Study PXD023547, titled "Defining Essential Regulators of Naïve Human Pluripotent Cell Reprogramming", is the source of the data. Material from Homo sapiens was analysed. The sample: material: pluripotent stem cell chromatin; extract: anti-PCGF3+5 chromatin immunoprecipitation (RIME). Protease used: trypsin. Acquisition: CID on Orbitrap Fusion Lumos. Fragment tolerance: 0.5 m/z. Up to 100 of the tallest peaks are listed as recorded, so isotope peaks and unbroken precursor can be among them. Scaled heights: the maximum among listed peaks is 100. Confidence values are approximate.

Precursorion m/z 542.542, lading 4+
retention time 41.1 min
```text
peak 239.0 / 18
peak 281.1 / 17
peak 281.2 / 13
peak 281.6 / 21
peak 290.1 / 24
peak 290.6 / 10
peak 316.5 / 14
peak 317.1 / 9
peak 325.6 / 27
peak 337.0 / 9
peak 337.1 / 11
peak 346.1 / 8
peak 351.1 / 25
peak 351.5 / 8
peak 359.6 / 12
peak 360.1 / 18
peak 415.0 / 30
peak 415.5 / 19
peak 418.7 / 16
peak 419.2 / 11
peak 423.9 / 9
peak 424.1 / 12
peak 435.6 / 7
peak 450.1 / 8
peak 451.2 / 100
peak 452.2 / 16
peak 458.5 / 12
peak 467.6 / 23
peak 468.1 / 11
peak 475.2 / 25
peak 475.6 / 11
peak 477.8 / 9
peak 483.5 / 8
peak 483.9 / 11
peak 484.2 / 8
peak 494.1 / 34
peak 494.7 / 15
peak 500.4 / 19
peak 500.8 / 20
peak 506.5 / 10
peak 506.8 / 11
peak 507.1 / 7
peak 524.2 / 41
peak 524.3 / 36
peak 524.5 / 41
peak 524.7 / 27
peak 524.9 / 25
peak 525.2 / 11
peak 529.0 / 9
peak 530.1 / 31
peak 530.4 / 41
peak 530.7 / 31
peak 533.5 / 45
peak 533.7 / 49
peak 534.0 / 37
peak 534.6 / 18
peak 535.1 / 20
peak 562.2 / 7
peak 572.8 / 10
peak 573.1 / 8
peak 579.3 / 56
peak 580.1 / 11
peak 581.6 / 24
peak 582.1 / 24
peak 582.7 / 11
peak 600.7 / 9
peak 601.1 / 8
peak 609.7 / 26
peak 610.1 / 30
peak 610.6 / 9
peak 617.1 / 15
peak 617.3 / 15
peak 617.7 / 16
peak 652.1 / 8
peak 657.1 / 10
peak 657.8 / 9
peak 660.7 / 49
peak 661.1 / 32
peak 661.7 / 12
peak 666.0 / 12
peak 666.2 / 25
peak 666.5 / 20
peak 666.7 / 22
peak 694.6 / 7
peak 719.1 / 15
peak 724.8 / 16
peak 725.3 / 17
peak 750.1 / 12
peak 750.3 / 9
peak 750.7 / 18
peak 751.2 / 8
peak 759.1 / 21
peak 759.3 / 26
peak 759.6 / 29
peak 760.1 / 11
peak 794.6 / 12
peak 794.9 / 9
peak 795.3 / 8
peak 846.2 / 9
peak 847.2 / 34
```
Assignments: y1 451.2, y2 579.3, y7²⁺ 524.5, y9²⁺ 617.3, y10²⁺ 660.7, y11²⁺ 724.8, b4 719.1, b5 847.2, b9²⁺ 609.7, b10²⁺ 666.5, b11²⁺ 694.6, b13²⁺ 794.9, y2-NH3 562.2, a2 507.1, y1 iso1 452.2, y2 iso1 580.1
Sequence: [+304.2071]-DDPSQSANVLGEAQK[+304.2071] (prob. 99%)
Formula: C79[13C]14H153N21[15N]4O33; Monoisotopic mass: 2166.1414 Da; Bonds covered: 9 of 14; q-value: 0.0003; Organism: Staphylococcus aureus